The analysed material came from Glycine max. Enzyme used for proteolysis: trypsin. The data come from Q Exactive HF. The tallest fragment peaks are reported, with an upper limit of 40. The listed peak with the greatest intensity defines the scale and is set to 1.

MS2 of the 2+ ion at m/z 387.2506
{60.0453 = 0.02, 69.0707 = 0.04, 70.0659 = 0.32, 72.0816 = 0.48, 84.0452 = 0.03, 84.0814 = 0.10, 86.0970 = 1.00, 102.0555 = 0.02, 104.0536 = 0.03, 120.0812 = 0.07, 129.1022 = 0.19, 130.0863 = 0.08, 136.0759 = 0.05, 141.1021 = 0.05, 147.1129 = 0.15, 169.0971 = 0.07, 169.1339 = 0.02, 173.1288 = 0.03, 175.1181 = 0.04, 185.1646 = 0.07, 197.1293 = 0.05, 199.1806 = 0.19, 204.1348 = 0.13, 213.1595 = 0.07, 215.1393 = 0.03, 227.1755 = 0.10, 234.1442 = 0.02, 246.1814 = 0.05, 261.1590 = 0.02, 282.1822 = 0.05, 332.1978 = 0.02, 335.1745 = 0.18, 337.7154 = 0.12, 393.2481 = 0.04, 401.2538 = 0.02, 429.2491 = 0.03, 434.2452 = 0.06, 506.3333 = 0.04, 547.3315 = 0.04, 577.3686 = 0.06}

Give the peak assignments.
70.07 immonium P; 72.08 immonium V; 84.08 immonium K-NH3; 86.10 immonium L/I; 120.08 immonium F; 129.10 y1-H2O; 130.09 y1-NH3; 141.10 int. PA-CO; 147.11 y1; 169.10 int. PA; 169.13 a2; 197.13 b2; 246.18 y2; 261.16 int. IF; 282.18 int. PAI; 332.20 int. AIF; 337.72 y6²⁺; 393.25 y3; 429.25 int. PAIF; 506.33 y4; 577.37 y5

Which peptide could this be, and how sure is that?
VPAIFVK - secure, 99%

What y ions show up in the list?
y1, y2, y3, y4, y5 and y6.

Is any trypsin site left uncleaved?
No site was missed.

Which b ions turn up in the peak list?
b2.

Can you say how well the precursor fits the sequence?
The error is +2.5 ppm relative to the theoretical m/z of 387.2496.